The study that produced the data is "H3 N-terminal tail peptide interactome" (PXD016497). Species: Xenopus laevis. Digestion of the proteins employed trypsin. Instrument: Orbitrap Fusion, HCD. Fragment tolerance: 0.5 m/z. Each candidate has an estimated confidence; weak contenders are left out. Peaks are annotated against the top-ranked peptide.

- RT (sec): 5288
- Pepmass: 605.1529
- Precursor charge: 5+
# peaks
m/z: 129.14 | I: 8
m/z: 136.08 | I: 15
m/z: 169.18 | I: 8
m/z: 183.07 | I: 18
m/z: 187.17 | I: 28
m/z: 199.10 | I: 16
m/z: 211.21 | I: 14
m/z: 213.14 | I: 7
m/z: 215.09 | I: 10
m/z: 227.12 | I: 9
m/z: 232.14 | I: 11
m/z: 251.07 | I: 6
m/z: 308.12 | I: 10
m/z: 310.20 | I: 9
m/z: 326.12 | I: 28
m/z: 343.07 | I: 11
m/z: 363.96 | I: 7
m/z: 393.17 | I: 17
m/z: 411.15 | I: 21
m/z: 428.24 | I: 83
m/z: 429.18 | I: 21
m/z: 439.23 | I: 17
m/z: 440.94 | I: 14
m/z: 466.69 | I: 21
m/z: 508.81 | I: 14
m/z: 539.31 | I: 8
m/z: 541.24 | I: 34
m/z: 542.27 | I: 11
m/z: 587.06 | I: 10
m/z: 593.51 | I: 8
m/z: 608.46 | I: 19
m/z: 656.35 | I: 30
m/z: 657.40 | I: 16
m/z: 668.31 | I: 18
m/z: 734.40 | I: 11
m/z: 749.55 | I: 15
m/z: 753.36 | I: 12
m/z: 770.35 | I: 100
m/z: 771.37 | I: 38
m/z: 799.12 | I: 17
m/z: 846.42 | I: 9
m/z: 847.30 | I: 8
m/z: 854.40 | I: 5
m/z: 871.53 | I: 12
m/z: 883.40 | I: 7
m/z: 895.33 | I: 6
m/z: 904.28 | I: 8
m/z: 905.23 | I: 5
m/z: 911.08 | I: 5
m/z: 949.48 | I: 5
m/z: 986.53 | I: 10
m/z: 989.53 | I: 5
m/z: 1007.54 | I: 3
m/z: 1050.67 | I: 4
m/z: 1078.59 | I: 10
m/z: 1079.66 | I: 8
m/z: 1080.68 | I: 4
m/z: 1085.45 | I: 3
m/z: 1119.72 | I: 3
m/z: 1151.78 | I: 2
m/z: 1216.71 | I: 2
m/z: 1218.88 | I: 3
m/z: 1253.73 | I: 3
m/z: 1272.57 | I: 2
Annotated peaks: 129.14 [y1-H2O], 187.17 [y2-NH3], 199.10 [a2], 227.12 [b2], 393.17 [b4-H2O], 411.15 [b4], 440.94 [b8²⁺], 608.46 [b11²⁺], 734.40 [y6], 749.55 [y13²⁺], 799.12 [y14²⁺], 854.40 [y7-NH3], 871.53 [y7], 904.28 [y16²⁺], 986.53 [y8], 1050.67 [a10], 1078.59 [b10], 1079.66 [b10 13C], 1085.45 [y9], 1253.73 [y11-H2O]
ID: PELAVDRVVVHPLVLLSVVDHFNRIGK
Confidence in the match: 0.99
Molecular formula: C139H229N39O36
Bond coverage: 11 of 26
Measured neutral mass: 3020.728 Da
Order not fixed by the main ion series: P1-E2, L3-A4, V5-V8, P12-L13, L15-V18, F22-K27